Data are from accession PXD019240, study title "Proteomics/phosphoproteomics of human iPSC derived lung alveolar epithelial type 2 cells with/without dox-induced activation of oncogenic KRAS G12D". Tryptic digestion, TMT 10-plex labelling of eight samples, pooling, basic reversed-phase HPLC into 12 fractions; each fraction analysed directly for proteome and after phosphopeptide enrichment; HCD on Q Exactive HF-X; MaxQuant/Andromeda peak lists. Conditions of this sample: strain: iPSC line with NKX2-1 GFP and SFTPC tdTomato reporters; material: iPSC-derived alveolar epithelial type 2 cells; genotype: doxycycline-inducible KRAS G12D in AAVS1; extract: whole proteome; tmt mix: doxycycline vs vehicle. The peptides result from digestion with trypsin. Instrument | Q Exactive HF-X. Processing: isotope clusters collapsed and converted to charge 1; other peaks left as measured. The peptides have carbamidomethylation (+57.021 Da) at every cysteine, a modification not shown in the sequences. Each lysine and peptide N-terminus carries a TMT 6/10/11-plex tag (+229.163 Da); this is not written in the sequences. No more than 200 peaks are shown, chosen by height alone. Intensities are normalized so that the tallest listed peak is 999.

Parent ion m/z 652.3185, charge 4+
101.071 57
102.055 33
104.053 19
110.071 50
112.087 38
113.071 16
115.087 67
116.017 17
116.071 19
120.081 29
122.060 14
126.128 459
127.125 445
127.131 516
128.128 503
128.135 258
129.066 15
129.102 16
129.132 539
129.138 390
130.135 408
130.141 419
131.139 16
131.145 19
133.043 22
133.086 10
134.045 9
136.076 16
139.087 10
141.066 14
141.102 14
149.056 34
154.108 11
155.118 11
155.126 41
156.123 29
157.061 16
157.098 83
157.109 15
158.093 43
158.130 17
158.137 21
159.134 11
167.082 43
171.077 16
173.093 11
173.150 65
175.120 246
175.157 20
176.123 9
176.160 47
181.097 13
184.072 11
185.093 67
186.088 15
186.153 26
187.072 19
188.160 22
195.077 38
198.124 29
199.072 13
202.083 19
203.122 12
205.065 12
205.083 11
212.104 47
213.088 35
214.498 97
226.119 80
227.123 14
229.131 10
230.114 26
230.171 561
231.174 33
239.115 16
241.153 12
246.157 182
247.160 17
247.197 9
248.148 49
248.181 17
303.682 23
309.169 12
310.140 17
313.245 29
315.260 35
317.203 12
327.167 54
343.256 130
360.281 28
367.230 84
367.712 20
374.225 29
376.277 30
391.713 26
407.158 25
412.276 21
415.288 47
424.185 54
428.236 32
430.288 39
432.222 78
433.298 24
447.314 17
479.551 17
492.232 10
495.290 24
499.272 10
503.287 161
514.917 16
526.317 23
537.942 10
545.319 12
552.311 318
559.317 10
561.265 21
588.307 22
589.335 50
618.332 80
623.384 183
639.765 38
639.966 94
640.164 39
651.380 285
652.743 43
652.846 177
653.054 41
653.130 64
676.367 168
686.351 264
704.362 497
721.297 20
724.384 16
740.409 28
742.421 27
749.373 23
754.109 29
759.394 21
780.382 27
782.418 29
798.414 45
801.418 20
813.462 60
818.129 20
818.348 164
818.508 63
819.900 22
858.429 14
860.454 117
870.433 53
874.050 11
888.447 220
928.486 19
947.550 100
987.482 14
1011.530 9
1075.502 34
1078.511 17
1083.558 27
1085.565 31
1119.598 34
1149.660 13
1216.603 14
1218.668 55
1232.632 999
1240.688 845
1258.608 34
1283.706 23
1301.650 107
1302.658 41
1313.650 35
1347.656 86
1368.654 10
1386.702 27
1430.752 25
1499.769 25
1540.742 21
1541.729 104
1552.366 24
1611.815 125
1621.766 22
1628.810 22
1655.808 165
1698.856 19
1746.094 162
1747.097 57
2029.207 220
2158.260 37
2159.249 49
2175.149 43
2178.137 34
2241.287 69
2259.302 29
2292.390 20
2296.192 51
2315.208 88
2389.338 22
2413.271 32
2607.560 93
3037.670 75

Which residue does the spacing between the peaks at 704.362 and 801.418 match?
Observed difference: 97.056. Matching residue: proline (P). Residue mass: 97.053.

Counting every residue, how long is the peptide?
A total of 19 residues.

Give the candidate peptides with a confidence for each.
LCNSPSPQM[Oxidation]NGKPCEGEAR
Posterior probability: 0.99

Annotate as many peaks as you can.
[(101.071, "imm. Q"), (102.055, "imm. E"), (104.053, "imm. M"), (112.087, "imm. R-NH3"), (126.128, "reporter ion"), (127.125, "reporter ion"), (127.131, "reporter ion"), (128.128, "reporter ion"), (128.135, "reporter ion"), (129.132, "reporter ion"), (129.138, "reporter ion"), (130.135, "reporter ion"), (130.141, "reporter ion"), (131.139, "reporter ion"), (131.145, "reporter ion"), (133.043, "imm. C(cam)"), (157.109, "y1-H2O"), (158.093, "y1-NH3"), (175.120, "y1"), (176.123, "y1 iso1"), (229.131, "y2-NH3"), (230.171, "cleaved tag"), (231.174, "cleaved tag iso1"), (246.157, "y2"), (247.160, "y2 iso1"), (315.260, "a1"), (343.256, "b1"), (432.222, "y4"), (503.287, "b2"), (561.265, "y5"), (588.307, "y8 2+"), (589.335, "a3"), (676.367, "a4"), (686.351, "b4-H2O"), (704.362, "b4"), (721.297, "y6"), (801.418, "b5"), (818.348, "y7"), (860.454, "a6"), (870.433, "b6-H2O"), (888.447, "b6"), (1232.632, "y9"), (1621.766, "y12")]